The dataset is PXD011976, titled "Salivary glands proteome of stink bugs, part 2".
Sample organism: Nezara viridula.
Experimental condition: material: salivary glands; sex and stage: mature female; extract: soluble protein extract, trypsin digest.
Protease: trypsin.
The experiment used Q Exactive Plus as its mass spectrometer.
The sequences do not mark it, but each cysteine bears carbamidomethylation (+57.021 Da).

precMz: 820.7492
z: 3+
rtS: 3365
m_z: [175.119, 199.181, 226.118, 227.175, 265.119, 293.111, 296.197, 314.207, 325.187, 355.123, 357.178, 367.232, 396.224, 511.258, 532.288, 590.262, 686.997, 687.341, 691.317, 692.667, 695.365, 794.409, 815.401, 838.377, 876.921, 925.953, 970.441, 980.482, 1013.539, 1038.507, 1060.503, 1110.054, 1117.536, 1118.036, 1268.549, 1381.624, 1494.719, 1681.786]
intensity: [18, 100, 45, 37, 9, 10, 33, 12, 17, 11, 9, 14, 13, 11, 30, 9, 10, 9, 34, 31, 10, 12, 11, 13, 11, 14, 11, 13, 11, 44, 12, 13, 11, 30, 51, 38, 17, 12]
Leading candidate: LISAPQVADAILGNQMFTHYDR
Conf.: 0.99
Cleavages seen: 11 of 21; Measured neutral mass: 2459.226 Da; Termini: one end was not made by the enzyme; Residues whose order the peaks leave open: P5-Q6, V7-A10, G13-M16, H19-D21
Labelled peaks: a2 = 199.18 | y10 = 1268.55 | internal PQ = 226.12 | y18++ = 1038.51 | y11 = 1381.62 | b2 = 227.18 | y5 = 691.32 | b3-H2O = 296.20 | y1 = 175.12 | y12 = 1494.72 | internal PQV = 325.19 | y16++ = 925.95 | b4-H2O = 367.23 | internal APQV = 396.22 | y6 = 838.38 | b3 = 314.21 | y20++ = 1117.54 | y4 = 590.26 | internal VADA = 357.18